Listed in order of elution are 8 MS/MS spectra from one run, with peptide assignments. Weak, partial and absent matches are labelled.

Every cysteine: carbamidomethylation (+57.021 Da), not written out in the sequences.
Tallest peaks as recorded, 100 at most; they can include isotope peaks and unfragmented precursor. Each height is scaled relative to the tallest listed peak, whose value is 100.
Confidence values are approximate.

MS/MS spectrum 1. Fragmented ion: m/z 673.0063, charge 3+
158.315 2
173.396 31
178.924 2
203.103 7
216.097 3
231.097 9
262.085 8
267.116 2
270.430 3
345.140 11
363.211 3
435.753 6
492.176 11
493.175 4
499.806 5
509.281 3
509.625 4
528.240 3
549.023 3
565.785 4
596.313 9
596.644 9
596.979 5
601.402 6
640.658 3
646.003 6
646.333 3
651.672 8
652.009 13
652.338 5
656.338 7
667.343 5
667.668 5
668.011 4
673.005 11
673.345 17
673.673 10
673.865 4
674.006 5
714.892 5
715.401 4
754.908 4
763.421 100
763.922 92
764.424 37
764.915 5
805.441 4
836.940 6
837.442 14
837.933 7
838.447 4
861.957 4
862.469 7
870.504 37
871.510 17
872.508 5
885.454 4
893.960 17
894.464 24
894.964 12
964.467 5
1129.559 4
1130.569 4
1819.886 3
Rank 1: TENM[Oxidation]PSGSAQKPGDVLITR (prob. 0.90)
Mods: oxidation on M4
Theoretical neutral mass: 2015.9946 Da
Order taken from the database: T1-E2, S6-Q10, P12-D14, V15-R19
Peak annotations: [(203.10, "a2+"), (216.10, "int(GSA)"), (231.10, "b2+"), (262.09, "int(NM[Oxidation])"), (345.14, "b3+"), (435.75, "y8++"), (492.18, "b4+"), (493.18, "b4+ iso1"), (499.81, "y9++"), (528.24, "int(PSGSAQ)"), (596.31, "y17+++"), (596.64, "y17+++ iso1"), (596.98, "y17+++ iso2"), (601.40, "y5+"), (651.67, "precursor-CH4SO+++"), (652.01, "precursor-CH4SO+++ iso1"), (652.34, "precursor-CH4SO+++ iso2"), (673.01, "precursor+++"), (673.35, "precursor+++ iso1"), (673.67, "precursor+++ iso2"), (674.01, "precursor+++ iso3"), (714.89, "y14++"), (754.91, "y15-NH3++"), (763.42, "y15++"), (763.92, "y15++ iso1"), (764.42, "y15++ iso2"), (836.94, "y16++"), (861.96, "y17-CH4SO++"), (870.50, "y8+"), (871.51, "y8+ iso1"), (872.51, "y8+ iso2"), (885.45, "y17-NH3++"), (893.96, "y17++"), (894.46, "y17++ iso1"), (894.96, "y17++ iso2")]

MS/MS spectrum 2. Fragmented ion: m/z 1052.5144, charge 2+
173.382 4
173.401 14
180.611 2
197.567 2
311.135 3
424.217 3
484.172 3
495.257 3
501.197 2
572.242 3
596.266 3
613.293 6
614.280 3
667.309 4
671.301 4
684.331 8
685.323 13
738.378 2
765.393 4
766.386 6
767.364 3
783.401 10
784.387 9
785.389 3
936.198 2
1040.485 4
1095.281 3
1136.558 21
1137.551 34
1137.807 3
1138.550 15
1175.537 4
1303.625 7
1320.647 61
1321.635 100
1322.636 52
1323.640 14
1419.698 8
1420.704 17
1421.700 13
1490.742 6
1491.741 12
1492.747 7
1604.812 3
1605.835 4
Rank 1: no reliable match

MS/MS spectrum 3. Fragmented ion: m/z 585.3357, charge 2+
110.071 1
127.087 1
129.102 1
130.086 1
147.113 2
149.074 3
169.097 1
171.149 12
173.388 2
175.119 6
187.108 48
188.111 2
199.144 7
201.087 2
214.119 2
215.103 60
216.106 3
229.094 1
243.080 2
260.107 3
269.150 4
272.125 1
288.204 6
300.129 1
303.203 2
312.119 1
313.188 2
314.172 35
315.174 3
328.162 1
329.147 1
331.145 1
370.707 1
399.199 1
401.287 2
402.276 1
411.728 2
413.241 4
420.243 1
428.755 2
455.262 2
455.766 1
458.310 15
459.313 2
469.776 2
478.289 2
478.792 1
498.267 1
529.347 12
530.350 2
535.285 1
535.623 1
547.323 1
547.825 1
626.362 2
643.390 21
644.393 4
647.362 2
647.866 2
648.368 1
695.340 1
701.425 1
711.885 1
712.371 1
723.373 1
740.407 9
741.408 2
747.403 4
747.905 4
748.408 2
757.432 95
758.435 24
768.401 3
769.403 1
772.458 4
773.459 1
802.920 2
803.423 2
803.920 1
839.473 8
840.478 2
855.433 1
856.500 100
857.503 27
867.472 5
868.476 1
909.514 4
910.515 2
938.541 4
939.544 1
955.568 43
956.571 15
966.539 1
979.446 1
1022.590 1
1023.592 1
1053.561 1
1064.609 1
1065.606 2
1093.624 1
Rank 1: DVVVNNAGILR (prob. 0.99)
Mods: none
Theoretical neutral mass: 1168.6564 Da
Order taken from the database: D1-V2
Peak annotations: [(171.15, "int(VV-CO)"), (175.12, "y1+"), (187.11, "a2+"), (188.11, "a2+ iso1"), (199.14, "int(VV)"), (214.12, "int(VN)"), (215.10, "b2+"), (216.11, "b2+ iso1"), (229.09, "int(NN)"), (288.20, "y2+"), (300.13, "int(NNA)"), (313.19, "int(VVN)"), (314.17, "b3+"), (315.17, "b3+ iso1"), (328.16, "int(VNN)"), (370.71, "y7-NH3++"), (399.20, "int(VNNA)"), (401.29, "y3+"), (413.24, "b4+"), (420.24, "y8-NH3++"), (428.76, "y8++"), (458.31, "y4+"), (459.31, "y4+ iso1"), (469.78, "y9-NH3++"), (478.29, "y9++"), (478.79, "y9++ iso1"), (529.35, "y5+"), (530.35, "y5+ iso1"), (626.36, "y6-NH3+"), (643.39, "y6+"), (644.39, "y6+ iso1"), (695.34, "b7-NH3+"), (740.41, "y7-NH3+"), (741.41, "y7-NH3+ iso1"), (757.43, "y7+"), (758.44, "y7+ iso1"), (839.47, "y8-NH3+"), (840.48, "y8-NH3+ iso1"), (856.50, "y8+"), (857.50, "y8+ iso1"), (938.54, "y9-NH3+"), (939.54, "y9-NH3+ iso1"), (955.57, "y9+"), (956.57, "y9+ iso1")]

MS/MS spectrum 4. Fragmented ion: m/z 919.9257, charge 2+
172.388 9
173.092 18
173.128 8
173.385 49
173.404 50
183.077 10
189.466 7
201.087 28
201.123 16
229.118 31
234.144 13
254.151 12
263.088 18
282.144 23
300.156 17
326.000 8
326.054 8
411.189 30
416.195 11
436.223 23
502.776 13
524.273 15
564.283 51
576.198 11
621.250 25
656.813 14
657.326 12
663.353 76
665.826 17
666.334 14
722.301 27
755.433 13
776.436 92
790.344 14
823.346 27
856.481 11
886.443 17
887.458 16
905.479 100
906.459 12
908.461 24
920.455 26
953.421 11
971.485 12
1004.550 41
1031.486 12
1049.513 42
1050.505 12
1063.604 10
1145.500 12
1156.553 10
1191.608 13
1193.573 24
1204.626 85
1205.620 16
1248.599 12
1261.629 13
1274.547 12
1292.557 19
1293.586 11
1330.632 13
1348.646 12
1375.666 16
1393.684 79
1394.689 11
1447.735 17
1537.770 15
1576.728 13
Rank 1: FGTQITTHYPTTVEDE (prob. 0.90)
Mods: none
Theoretical neutral mass: 1837.8370 Da
Order taken from the database: F1-I5, T6-H8, P10-T12, D15-E16
Peak annotations: [(263.09, "y2+"), (416.20, "b4-H2O+"), (665.83, "b12-H2O++"), (790.34, "y7+"), (886.44, "b8+"), (953.42, "y8+"), (1031.49, "b9-H2O+"), (1049.51, "b9+"), (1274.55, "y11-H2O+"), (1292.56, "y11+"), (1330.63, "b12-H2O+"), (1348.65, "b12+"), (1447.74, "b13+")]

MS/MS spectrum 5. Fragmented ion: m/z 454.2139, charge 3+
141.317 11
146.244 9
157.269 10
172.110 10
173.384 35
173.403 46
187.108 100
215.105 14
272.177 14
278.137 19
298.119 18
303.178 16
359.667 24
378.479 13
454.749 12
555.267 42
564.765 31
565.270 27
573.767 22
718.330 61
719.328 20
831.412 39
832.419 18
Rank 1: N[Deamidated]VEWLYHN[Deamidated]GAR (prob. 0.95)
Mods: deamidation on N1 and deamidation on N8
Theoretical neutral mass: 1359.6208 Da
Order taken from the database: N1-V2, E3-W4, H7-N8, G9-R11
Peak annotations: [(187.11, "a2+"), (215.11, "b2+"), (278.14, "y5++"), (303.18, "y3+"), (359.67, "y6++"), (555.27, "y5+"), (564.77, "y9-H2O++"), (565.27, "y9-H2O++ iso1"), (573.77, "y9++"), (718.33, "y6+"), (719.33, "y6+ iso1"), (831.41, "y7+"), (832.42, "y7+ iso1")]

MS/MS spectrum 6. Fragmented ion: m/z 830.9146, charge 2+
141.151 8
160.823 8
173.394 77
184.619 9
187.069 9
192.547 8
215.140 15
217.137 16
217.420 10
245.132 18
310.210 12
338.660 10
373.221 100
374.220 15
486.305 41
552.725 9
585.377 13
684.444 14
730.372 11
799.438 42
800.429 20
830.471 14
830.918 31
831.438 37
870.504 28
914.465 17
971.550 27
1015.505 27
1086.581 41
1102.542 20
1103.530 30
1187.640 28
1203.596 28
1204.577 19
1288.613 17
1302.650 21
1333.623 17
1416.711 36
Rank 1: MLNDTDTGEVVIPTR (prob. 0.99)
Mods: none
Theoretical neutral mass: 1659.8138 Da
Order taken from the database: M1-L2, G8-E9, P13-R15
Peak annotations: [(217.14, "a2+"), (245.13, "b2+"), (373.22, "y3+"), (374.22, "y3+ iso1"), (486.31, "y4+"), (585.38, "y5+"), (684.44, "y6+"), (830.92, "precursor++"), (870.50, "y8+"), (971.55, "y9+"), (1086.58, "y10+"), (1187.64, "y11+"), (1288.61, "b12+"), (1302.65, "y12+"), (1416.71, "y13+")]

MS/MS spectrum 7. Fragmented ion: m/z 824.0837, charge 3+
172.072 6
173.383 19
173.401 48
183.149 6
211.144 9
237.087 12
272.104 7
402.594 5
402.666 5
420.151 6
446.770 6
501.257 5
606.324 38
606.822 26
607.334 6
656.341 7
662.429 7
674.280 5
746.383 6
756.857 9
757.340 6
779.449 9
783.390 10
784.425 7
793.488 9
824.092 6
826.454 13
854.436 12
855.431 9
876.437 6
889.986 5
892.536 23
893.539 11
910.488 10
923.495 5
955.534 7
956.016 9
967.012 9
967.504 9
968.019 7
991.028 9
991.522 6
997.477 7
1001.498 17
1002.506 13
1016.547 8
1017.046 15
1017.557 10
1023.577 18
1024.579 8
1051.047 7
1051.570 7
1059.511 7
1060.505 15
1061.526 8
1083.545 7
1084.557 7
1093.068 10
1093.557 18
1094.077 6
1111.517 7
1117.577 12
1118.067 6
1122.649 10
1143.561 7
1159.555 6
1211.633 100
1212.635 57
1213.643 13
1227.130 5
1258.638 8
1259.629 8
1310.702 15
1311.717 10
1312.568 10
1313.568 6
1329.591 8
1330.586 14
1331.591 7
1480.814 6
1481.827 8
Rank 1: GN[Deamidated]LGM[Oxidation]AMQGLAVVPLFAGWDLHR (prob. 0.45); GNLGM[Oxidation]AMQ[Deamidated]GLAVVPLFAGWDLHR (prob. 0.25); GNLGM[Oxidation]AMQGLAVVPLFAGWDLHR as its M+1 isotope (prob. 0.20); anything else (prob. 0.10)
Peak annotations (top candidate): [(501.26, "y8++"), (606.32, "y10++"), (606.82, "y10++ iso1"), (783.39, "y6+"), (824.09, "precursor+++"), (854.44, "y7+"), (889.99, "y16++"), (991.03, "y18++"), (991.52, "y18++ iso1"), (997.48, "b11-CH4SO+"), (1001.50, "y8+"), (1002.51, "y8+ iso1"), (1084.56, "y20-NH3++"), (1093.07, "y20++"), (1211.63, "y10+"), (1212.64, "y10+ iso1"), (1213.64, "y10+ iso2"), (1310.70, "y11+"), (1480.81, "y13+"), (1481.83, "y13+ iso1")]

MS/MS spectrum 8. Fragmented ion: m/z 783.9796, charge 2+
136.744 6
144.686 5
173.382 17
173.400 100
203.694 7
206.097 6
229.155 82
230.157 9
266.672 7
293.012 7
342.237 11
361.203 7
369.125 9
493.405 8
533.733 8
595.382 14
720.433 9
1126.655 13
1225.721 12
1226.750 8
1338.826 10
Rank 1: LSPLLAPYTVAVLPL (prob. 0.90)
Mods: none
Theoretical neutral mass: 1565.9433 Da
Order taken from the database: L1-A6, P7-A11, P14-L15
Peak annotations: [(229.16, "y2+"), (230.16, "y2+ iso1"), (342.24, "y3+"), (595.38, "b6+"), (1126.66, "b11+"), (1225.72, "b12+")]

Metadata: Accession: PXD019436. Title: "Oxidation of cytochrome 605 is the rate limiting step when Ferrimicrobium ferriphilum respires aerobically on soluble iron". Sample organism: Ferrimicrobium acidiphilum DSM 19497. Conditions of this sample: run type: fraction series; strain: DSM 19497; material: cells; fraction: basic reverse phase fraction 07. Proteolysis: trypsin. Acquisition: HCD on Orbitrap Fusion.